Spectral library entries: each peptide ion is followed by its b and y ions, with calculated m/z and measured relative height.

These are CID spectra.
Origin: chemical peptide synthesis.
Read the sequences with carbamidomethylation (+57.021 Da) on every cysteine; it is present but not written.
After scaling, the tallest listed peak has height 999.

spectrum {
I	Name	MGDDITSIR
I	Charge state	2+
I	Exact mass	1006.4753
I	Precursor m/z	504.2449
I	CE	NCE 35
m/z | abundance | ion
175.119 | 60 | y1
189.069 | 60 | b2
288.203 | 70 | y2
304.096 | 110 | b3
375.235 | 250 | y3
419.123 | 270 | b4
438.725 | 30 | y8++
476.283 | 999 | y4
532.207 | 240 | b5
589.367 | 250 | y5
633.255 | 80 | b6
704.394 | 230 | y6
720.287 | 20 | b7
819.421 | 260 | y7
833.371 | 30 | b8
876.442 | 549 | y8
}

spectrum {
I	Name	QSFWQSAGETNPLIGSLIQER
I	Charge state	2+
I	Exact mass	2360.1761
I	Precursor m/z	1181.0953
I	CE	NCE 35
m/z | abundance | ion
432.220 | 70 | y3
545.304 | 60 | y4
549.246 | 30 | b4
658.388 | 60 | y5
677.304 | 20 | b5
745.420 | 70 | y6
764.336 | 10 | b6
802.442 | 999 | y7
835.373 | 30 | b7
842.947 | 10 | y16++
892.395 | 20 | b8
906.976 | 30 | y17++
915.526 | 180 | y8
1000.016 | 60 | y18++
1021.437 | 50 | b9
1028.610 | 30 | y9
1073.550 | 20 | y19++
1117.066 | 40 | y20++
1122.485 | 40 | b10
1125.663 | 589 | y10
1236.528 | 110 | b11
1239.706 | 210 | y11
1340.753 | 210 | y12
1446.665 | 50 | b13
1469.796 | 70 | y13
1526.817 | 330 | y14
1559.749 | 250 | b14
1597.854 | 110 | y15
1616.770 | 30 | b15
1684.886 | 210 | y16
1703.802 | 20 | b16
1812.945 | 60 | y17
1816.886 | 20 | b17
1929.970 | 60 | b18
1999.024 | 10 | y18
}

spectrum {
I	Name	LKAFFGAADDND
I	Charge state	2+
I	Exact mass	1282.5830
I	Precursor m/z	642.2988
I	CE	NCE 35
m/z | abundance | ion
242.186 | 204 | b2
248.088 | 114 | y2
313.223 | 57 | b3
363.115 | 91 | y3
460.292 | 465 | b4
461.245 | 340 | b9++
478.142 | 170 | y4
518.759 | 216 | b10++
549.179 | 545 | y5
575.780 | 818 | b11++
585.757 | 340 | y11++
607.360 | 885 | b5
620.216 | 227 | y6
664.382 | 182 | b6
677.237 | 613 | y7
735.419 | 999 | b7
806.456 | 772 | b8
824.306 | 772 | y8
921.483 | 352 | b9
971.374 | 148 | y9
1036.510 | 375 | b10
1042.411 | 454 | y10
1150.553 | 23 | b11
1170.506 | 34 | y11
}

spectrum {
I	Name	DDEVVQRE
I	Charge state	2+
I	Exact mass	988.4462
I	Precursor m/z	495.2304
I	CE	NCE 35
m/z | abundance | ion
148.060 | 40 | y1
231.061 | 100 | b2
304.162 | 210 | y2
360.104 | 300 | b3
380.203 | 50 | y6++
421.704 | 230 | b7++
432.220 | 529 | y3
437.717 | 60 | y7++
459.172 | 669 | b4
531.289 | 999 | y4
558.241 | 290 | b5
630.357 | 290 | y5
686.299 | 110 | b6
759.400 | 110 | y6
842.400 | 200 | b7
}

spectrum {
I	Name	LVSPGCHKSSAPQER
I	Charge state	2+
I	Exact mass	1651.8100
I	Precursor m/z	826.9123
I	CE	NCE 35
m/z | abundance | ion
529.273 | 170 | y4
600.310 | 110 | y5
611.306 | 10 | b12++
628.794 | 90 | y11++
677.320 | 999 | y12++
687.342 | 90 | y6
720.836 | 719 | y13++
751.356 | 50 | b7
770.370 | 40 | y14++
774.374 | 310 | y7
879.451 | 90 | b8
902.469 | 120 | y8
966.483 | 20 | b9
1039.528 | 90 | y9
1053.515 | 20 | b10
1124.552 | 80 | b11
1199.559 | 20 | y10
1256.580 | 20 | y11
1353.633 | 40 | y12
1440.665 | 10 | y13
1478.706 | 40 | b14
}

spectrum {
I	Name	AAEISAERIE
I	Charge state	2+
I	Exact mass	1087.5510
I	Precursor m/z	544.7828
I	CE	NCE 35
m/z | abundance | ion
261.145 | 150 | y2
272.124 | 250 | b3
352.682 | 20 | y6++
385.208 | 270 | b4
409.224 | 20 | y7++
414.714 | 500 | b8++
417.246 | 280 | y3
471.256 | 460 | b9++
472.240 | 210 | b5
473.746 | 290 | y8++
509.264 | 50 | y9++
617.325 | 410 | y5
672.320 | 130 | b7
704.357 | 999 | y6
817.441 | 290 | y7
828.421 | 450 | b8
941.505 | 589 | b9
946.484 | 40 | y8
}

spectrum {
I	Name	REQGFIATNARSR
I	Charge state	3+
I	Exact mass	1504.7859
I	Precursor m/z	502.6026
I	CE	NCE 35
m/z | abundance | ion
175.119 | 305 | y1
209.630 | 28 | y3++
245.148 | 166 | y4++
262.151 | 139 | y2
286.151 | 111 | b2
302.170 | 83 | y5++
309.653 | 55 | b5++
352.694 | 194 | y6++
366.195 | 333 | b6++
388.212 | 278 | y7++
401.714 | 222 | b7++
414.210 | 139 | b3
418.252 | 139 | y3
444.754 | 777 | y8++
452.238 | 83 | b8++
471.231 | 749 | b4
489.289 | 166 | y4
518.288 | 55 | y9++
544.778 | 83 | b10++
546.799 | 278 | y10++
603.332 | 638 | y5
610.828 | 389 | y11++
618.299 | 999 | b5
622.828 | 194 | b11++
666.344 | 611 | b12++
675.350 | 805 | y12++
704.380 | 194 | y6
731.383 | 611 | b6
775.417 | 111 | y7
802.421 | 278 | b7
903.468 | 55 | b8
}

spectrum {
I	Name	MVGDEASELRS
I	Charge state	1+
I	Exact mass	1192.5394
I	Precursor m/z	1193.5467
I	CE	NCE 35
m/z | abundance | ion
375.235 | 90 | y3
504.278 | 20 | y4
591.310 | 20 | y5
662.347 | 220 | y6
791.389 | 999 | y7
819.319 | 20 | b8
906.416 | 30 | y8
932.403 | 10 | b9
963.438 | 50 | y9
1062.506 | 20 | y10
1088.504 | 300 | b10
}

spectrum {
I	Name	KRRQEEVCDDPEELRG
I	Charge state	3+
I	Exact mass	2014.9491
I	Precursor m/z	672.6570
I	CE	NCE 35
m/z | abundance | ion
285.203 | 10 | b2
345.224 | 170 | y3
349.706 | 40 | b5++
350.685 | 10 | y6++
414.228 | 60 | b6++
441.304 | 20 | b3
463.762 | 20 | b7++
474.267 | 70 | y4
543.777 | 20 | b8++
569.363 | 20 | b4
601.291 | 370 | b9++
603.310 | 20 | y5
658.804 | 699 | b10++
659.783 | 749 | y11++
700.362 | 999 | y6
771.852 | 100 | b12++
815.389 | 140 | y7
827.448 | 40 | b6
836.373 | 440 | b13++
866.384 | 30 | y14++
892.915 | 20 | b14++
930.416 | 20 | y8
1090.447 | 20 | y9
1189.515 | 20 | y10
}

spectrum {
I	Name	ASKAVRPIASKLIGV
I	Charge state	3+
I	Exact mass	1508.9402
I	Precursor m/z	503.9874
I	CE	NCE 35
m/z | abundance | ion
175.108 | 20 | y2
287.171 | 30 | b3
288.192 | 30 | y3
307.193 | 50 | b6++
355.719 | 10 | b7++
358.208 | 60 | b4
412.261 | 50 | b8++
447.780 | 20 | b9++
449.292 | 60 | y9++
457.277 | 20 | b5
527.343 | 60 | y10++
555.343 | 120 | b11++
576.877 | 260 | y11++
612.395 | 999 | y12++
613.378 | 699 | b6
616.403 | 20 | y6
668.427 | 160 | b13++
676.443 | 170 | y13++
687.440 | 30 | y7
696.938 | 20 | b14++
719.959 | 50 | y14++
823.515 | 30 | b8
897.577 | 30 | y9
}

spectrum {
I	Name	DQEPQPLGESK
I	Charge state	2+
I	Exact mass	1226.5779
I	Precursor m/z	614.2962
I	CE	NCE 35
m/z | abundance | ion
234.145 | 40 | y2
244.093 | 210 | b2
363.187 | 10 | y3
373.135 | 340 | b3
420.209 | 110 | y4
428.232 | 60 | y8++
492.753 | 50 | y9++
533.293 | 20 | y5
556.783 | 20 | y10++
598.247 | 140 | b5
630.346 | 300 | y6
695.299 | 10 | b6
758.404 | 20 | y7
808.384 | 80 | b7
855.457 | 999 | y8
865.405 | 20 | b8
984.500 | 250 | y9
994.448 | 70 | b9
1081.480 | 20 | b10
}

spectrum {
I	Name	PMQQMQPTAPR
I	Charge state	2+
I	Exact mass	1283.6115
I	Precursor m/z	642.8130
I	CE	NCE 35
m/z | abundance | ion
229.101 | 40 | b2
272.172 | 210 | y2
343.209 | 80 | y3
357.159 | 140 | b3
444.257 | 30 | y4
485.218 | 120 | b4
528.766 | 140 | y9++
541.309 | 999 | y5
594.287 | 50 | y10++
616.258 | 160 | b5
669.368 | 330 | y6
744.317 | 440 | b6
800.408 | 260 | y7
928.467 | 250 | y8
942.417 | 40 | b8
1013.454 | 190 | b9
1056.526 | 170 | y9
1110.507 | 10 | b10
1187.566 | 20 | y10
}

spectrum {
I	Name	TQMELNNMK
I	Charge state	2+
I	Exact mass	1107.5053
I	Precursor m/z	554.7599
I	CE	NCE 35
m/z | abundance | ion
230.114 | 300 | b2
278.153 | 20 | y2
361.154 | 60 | b3
392.196 | 30 | y3
440.207 | 30 | y7++
490.197 | 80 | b4
504.236 | 40 | y8++
506.239 | 140 | y4
603.281 | 50 | b5
619.323 | 130 | y5
717.324 | 20 | b6
748.366 | 220 | y6
831.367 | 10 | b7
879.406 | 999 | y7
962.407 | 20 | b8
}